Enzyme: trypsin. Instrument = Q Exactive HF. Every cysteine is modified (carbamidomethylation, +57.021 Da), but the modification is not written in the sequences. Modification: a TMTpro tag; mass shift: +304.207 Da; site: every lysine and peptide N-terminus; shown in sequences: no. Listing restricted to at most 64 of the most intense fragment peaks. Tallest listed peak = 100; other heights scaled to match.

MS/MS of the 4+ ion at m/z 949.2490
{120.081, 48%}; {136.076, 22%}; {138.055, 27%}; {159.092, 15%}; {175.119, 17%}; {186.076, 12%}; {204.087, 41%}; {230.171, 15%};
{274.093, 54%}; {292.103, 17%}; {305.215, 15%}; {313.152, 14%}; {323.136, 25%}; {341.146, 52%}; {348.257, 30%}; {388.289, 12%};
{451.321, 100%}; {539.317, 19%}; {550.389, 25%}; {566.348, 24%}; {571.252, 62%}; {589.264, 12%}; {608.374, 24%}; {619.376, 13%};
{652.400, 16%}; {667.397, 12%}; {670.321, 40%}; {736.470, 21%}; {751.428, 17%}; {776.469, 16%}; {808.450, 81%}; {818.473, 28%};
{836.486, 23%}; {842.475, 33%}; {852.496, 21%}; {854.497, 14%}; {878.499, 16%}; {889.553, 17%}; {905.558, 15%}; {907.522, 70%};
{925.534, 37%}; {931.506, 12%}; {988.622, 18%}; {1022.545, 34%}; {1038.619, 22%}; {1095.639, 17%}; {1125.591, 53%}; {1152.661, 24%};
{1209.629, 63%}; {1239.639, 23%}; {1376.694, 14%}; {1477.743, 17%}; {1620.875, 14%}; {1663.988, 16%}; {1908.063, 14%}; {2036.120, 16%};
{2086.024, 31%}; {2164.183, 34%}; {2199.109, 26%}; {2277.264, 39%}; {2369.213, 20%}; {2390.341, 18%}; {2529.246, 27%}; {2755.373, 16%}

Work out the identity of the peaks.
y(1) +R 175.119; y(8) 842.475; y(11) +PAD 1125.591; y(12) +N 1239.639; y(13) +H 1376.694; y(14) +T 1477.743; y(20) 2086.024; y(21) +I 2199.109; y(23) +GL 2369.213; y(24) +C 2529.246; b(2) +AY 539.317; b(3) +I 652.400; b(5) +TT 854.497; b(6) +A 925.534; b(7) +L 1038.619; b(8) +G 1095.639; b(9) +G 1152.661; b(5)-H2O 836.486; b(6)-H2O 907.522; a(1) 348.257; imm. Y 136.076; whole tag 305.215

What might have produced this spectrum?
AYITTALGGLCGLISSAYSITHNPADSPLEAVAR
Match confidence: 99%

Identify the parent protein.
NADH dehydrogenase [ubiquinone] 1 alpha subcomplex subunit 11 (Ndufa11, Q80W89), residues 22 to 55.

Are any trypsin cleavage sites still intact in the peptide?
None present.